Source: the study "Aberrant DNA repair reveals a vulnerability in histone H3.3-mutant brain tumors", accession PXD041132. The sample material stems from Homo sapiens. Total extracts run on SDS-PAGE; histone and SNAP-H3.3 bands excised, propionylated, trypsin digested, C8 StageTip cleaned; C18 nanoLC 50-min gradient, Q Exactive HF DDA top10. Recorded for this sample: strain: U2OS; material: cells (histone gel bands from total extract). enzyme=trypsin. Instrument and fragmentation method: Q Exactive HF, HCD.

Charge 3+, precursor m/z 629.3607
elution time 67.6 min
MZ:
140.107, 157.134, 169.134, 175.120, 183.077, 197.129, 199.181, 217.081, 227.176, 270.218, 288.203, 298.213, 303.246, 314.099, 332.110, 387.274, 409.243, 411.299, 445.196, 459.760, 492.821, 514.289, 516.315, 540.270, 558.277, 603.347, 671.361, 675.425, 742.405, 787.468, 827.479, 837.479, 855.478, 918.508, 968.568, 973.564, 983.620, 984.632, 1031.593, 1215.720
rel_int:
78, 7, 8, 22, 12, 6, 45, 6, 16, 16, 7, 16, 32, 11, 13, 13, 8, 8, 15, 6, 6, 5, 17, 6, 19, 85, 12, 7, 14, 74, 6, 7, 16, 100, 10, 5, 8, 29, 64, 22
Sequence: LLDSEIK(+56.03)IMK(+56.03)SEVLR (90%)
PTMs: propionylation on K7 and propionylation on K10
Explained intensity: 73%
Bond coverage: 11 of 14
Order not fixed by the main ion series: D3-E5
Peak assignments:
* 175.12 = y1
* 199.18 = a2
* 217.08 = int SE
* 227.18 = b2
* 270.22 = int IK(+56.03)-CO
* 288.20 = y2
* 298.21 = int IK(+56.03)
* 314.10 = int DSE-H2O
* 332.11 = int DSE
* 387.27 = y3
* 411.30 = int IK(+56.03)I
* 445.20 = int LDSE
* 459.76 = y7++
* 514.29 = int SEIK(+56.03)
* 516.32 = y4
* 540.27 = b5-H2O
* 558.28 = b5
* 603.35 = y5
* 671.36 = b6
* 787.47 = y6
* 837.48 = b7-H2O
* 855.48 = b7
* 918.51 = y7
* 968.57 = b8
* 1031.59 = y8
* 1215.72 = y9